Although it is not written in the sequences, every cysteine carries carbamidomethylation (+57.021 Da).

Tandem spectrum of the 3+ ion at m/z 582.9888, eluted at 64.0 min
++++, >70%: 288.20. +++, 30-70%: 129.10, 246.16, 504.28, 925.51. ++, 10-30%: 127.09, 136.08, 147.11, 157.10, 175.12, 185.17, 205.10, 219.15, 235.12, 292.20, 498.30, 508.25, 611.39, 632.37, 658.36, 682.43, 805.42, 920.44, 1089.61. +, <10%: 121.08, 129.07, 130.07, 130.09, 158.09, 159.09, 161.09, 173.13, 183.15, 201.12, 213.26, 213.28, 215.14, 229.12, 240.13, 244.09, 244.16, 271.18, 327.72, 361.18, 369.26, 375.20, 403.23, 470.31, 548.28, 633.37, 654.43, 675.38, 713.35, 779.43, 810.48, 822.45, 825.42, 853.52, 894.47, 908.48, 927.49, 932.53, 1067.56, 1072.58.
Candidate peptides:
* LVREIAQDFK(carb)TDLR (0.90)
Modified residues: carbamylation on K10
Calculated monoisotopic mass: 1745.9424 Da
Precursor mass error: +1.2 ppm
Precursor neutral mass: 1745.945 Da
Peak annotations: 288.20 (y(2)); 925.51 (b(8)); 504.28 (y(4)); 175.12 (y(1)); 682.43 (b(6)); 611.39 (b(5)); 658.36 (y(5)-NH3); 805.42 (y(6)-NH3); 920.44 (y(7)-NH3); 498.30 (b(4)); 185.17 (a(2)); 403.23 (y(3)); 201.12 (int DL-CO); 810.48 (b(7)); 244.09 (int QD); 158.09 (y(1)-NH3); 654.43 (a(6)); 675.38 (y(5)); 271.18 (y(2)-NH3); 1072.58 (b(9)); 908.48 (b(8)-NH3); 470.31 (a(4)); 822.45 (y(6)); 229.12 (int DL); 369.26 (b(3))

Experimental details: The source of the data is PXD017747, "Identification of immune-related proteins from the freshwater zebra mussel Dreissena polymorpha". Origin (species): Dreissena polymorpha. Digestion: trypsin. For these measurements the instrument was Q Exactive HF.